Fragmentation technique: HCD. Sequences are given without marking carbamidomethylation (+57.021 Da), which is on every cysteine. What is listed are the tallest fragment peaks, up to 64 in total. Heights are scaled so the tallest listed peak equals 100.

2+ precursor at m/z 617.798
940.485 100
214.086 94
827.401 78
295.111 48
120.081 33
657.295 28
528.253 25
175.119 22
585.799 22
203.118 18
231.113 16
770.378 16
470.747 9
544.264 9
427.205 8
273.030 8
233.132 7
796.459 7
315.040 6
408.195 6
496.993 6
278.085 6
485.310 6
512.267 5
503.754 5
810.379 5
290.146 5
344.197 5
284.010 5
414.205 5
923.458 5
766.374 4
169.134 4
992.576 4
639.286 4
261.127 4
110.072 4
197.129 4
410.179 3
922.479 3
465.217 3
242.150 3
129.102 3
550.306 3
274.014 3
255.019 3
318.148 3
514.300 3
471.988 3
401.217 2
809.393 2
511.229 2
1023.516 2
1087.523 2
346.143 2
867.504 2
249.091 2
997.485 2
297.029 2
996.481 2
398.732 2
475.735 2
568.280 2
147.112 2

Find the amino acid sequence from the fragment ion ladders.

The precursor m/z of 617.798 at charge 2+ translates to a neutral mass of 1233.581 Da.

y series (read from the C-terminus; start 19.018, water plus a proton):
y1 175.119: +156.101 = R
y2 290.146: +115.027 = D
y3 427.205: +137.059 = H
y4 528.253: +101.048 = T
y5 657.295: +129.042 = E
y6 770.378: +113.083 = L/I
y7 827.401: +57.023 = G
y8 940.485: +113.084 = L/I
y9 1087.523: +147.038 = M(+15.99)
Gap between the last y ion and the whole peptide (MH+): 147.07 = F

With a proton (1.007) as the starting point, the b ladder from the N-terminus reads:
b2 295.111: +294.104 = a gap (could be F + M(+15.99), or M + Y, in either order)
b3 408.195: +113.084 = L/I
b4 465.217: +57.022 = G

Record: peptide FM[Oxidation]LGLETHDR, matched; mass 1233.581 Da, calculated. The steps do not tell L from I, so the letters chosen there are not shown by the ladders.

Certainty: 99%
Peak assignments:
110.072  immonium H
120.081  immonium F
175.119  y1
231.113  b2-CH4SO
233.132  internal M[Oxidation]L-CO
261.127  internal M[Oxidation]L
290.146  y2
295.111  b2
318.148  internal M[Oxidation]LG
344.197  b3-CH4SO
401.217  b4-CH4SO
408.195  b3
410.179  y3-NH3
414.205  y7++
427.205  y3
465.217  b4
470.747  y8++
511.229  y4-NH3
512.267  y9-CH4SO++
514.300  b5-CH4SO
528.253  y4
544.264  y9++
585.799  precursor-CH4SO++
639.286  y5-H2O
657.295  y5
770.378  y6
809.393  y7-H2O
810.379  y7-NH3
827.401  y7
922.479  y8-H2O
923.458  y8-NH3
940.485  y8
996.481  b9-CH4SO
997.485  b9-CH4SO isotope
1023.516  y9-CH4SO
1087.523  y9